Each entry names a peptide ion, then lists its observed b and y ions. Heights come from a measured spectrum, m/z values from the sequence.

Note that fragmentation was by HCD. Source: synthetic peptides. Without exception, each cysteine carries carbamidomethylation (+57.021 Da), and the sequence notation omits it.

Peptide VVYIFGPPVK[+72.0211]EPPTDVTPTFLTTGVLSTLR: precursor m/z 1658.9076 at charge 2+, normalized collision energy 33
mz: 175.119; intensity: 21; id: y1
mz: 199.144; intensity: 47; id: b2
mz: 288.203; intensity: 14; id: y2
mz: 362.207; intensity: 100; id: b3
mz: 389.251; intensity: 9; id: y3
mz: 475.292; intensity: 18; id: b4
mz: 476.283; intensity: 36; id: y4
mz: 589.367; intensity: 26; id: y5
mz: 679.381; intensity: 11; id: b6
mz: 745.457; intensity: 32; id: y7
mz: 776.434; intensity: 14; id: b7
mz: 846.504; intensity: 23; id: y8
mz: 947.552; intensity: 38; id: y9
mz: 1008.554; intensity: 56; id: y19²⁺
mz: 1060.636; intensity: 19; id: y10
mz: 1207.704; intensity: 7; id: y11
mz: 1301.714; intensity: 11; id: b11
mz: 1308.752; intensity: 7; id: y12
mz: 1319.721; intensity: 38; id: y24²⁺
mz: 1405.805; intensity: 82; id: y13
mz: 1506.853; intensity: 39; id: y14
mz: 1605.921; intensity: 28; id: y15
mz: 1919.048; intensity: 9; id: y18

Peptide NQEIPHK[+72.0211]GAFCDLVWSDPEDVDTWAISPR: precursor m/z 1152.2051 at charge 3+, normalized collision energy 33
mz: 175.119; intensity: 22; id: y1
mz: 243.109; intensity: 34; id: b2
mz: 272.172; intensity: 13; id: y2
mz: 359.204; intensity: 31; id: y3
mz: 372.151; intensity: 37; id: b3
mz: 472.288; intensity: 33; id: y4
mz: 485.235; intensity: 8; id: b4
mz: 543.325; intensity: 18; id: y5
mz: 729.404; intensity: 8; id: y6
mz: 830.452; intensity: 26; id: y7
mz: 919.463; intensity: 10; id: b7
mz: 945.479; intensity: 23; id: y8
mz: 1044.547; intensity: 25; id: y9
mz: 1159.574; intensity: 16; id: y10
mz: 1288.617; intensity: 16; id: y11
mz: 1385.670; intensity: 100; id: y12
mz: 1500.697; intensity: 21; id: y13
mz: 1587.729; intensity: 19; id: y14
mz: 1773.808; intensity: 14; id: y15

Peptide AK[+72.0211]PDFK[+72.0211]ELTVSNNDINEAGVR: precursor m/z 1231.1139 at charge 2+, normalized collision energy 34
mz: 175.119; intensity: 17; id: y1
mz: 272.160; intensity: 25; id: b2
mz: 274.187; intensity: 2; id: y2
mz: 331.209; intensity: 11; id: y3
mz: 402.246; intensity: 21; id: y4
mz: 531.289; intensity: 6; id: y5
mz: 631.309; intensity: 8; id: b5
mz: 645.331; intensity: 16; id: y6
mz: 758.416; intensity: 27; id: y7
mz: 831.425; intensity: 6; id: b6
mz: 873.442; intensity: 12; id: y8
mz: 960.467; intensity: 4; id: b7
mz: 987.485; intensity: 12; id: y9
mz: 1073.551; intensity: 2; id: b8
mz: 1101.528; intensity: 19; id: y10
mz: 1188.560; intensity: 100; id: y11
mz: 1287.629; intensity: 40; id: y12
mz: 1388.676; intensity: 62; id: y13
mz: 1501.760; intensity: 33; id: y14
mz: 1630.803; intensity: 28; id: y15
mz: 1830.919; intensity: 10; id: y16
mz: 1977.988; intensity: 3; id: y17

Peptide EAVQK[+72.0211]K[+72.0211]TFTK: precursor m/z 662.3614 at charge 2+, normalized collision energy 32
mz: 147.113; intensity: 32; id: y1
mz: 201.087; intensity: 100; id: b2
mz: 248.160; intensity: 27; id: y2
mz: 300.155; intensity: 6; id: b3
mz: 395.229; intensity: 12; id: y3
mz: 428.214; intensity: 5; id: b4
mz: 448.758; intensity: 1; id: y6²⁺
mz: 496.277; intensity: 31; id: y4
mz: 512.787; intensity: 15; id: y7²⁺
mz: 562.322; intensity: 22; id: y8²⁺
mz: 696.393; intensity: 29; id: y5
mz: 828.446; intensity: 3; id: b6
mz: 896.509; intensity: 62; id: y6
mz: 1024.567; intensity: 46; id: y7
mz: 1123.636; intensity: 5; id: y8
mz: 1177.610; intensity: 2; id: b9